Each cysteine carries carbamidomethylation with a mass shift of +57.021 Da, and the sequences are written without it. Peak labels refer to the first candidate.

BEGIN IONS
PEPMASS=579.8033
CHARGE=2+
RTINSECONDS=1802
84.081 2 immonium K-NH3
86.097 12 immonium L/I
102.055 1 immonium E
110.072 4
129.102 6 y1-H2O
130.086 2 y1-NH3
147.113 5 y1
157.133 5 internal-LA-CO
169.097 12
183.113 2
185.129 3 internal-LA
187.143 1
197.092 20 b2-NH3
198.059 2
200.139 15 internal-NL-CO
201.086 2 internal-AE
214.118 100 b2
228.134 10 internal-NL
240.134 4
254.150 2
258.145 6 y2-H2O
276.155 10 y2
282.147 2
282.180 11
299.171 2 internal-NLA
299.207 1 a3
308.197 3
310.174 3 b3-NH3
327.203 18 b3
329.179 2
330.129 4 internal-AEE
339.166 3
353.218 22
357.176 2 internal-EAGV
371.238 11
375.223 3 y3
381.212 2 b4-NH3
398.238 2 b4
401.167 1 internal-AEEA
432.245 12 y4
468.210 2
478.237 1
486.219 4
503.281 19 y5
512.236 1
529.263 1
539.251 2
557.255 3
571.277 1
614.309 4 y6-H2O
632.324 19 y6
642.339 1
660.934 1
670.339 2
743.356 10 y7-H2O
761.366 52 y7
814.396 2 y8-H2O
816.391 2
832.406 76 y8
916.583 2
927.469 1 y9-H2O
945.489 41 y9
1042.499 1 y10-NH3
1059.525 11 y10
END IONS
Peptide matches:
  VNLAEEAGVEK | 0.99
Error: -0.7 ppm
Share of listed intensity explained: 82%
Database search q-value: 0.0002
Precursor neutral mass: 1157.592 Da
Specificity: one end was not made by the enzyme
Residues whose order the peaks leave open: none

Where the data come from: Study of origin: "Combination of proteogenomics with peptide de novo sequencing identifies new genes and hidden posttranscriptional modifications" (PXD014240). The sample was prepared from Sordaria macrospora. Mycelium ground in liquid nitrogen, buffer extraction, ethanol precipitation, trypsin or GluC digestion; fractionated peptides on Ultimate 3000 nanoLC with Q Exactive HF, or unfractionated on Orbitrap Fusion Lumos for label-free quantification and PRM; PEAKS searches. Sample conditions: strain: R19027 (wild type); genotype: wild type; genome: PRJNA391581; material: mycelium; time: 7 days; medium: BMM liquid medium; method: trypsin digestion, pH 8. The digest was prepared with trypsin.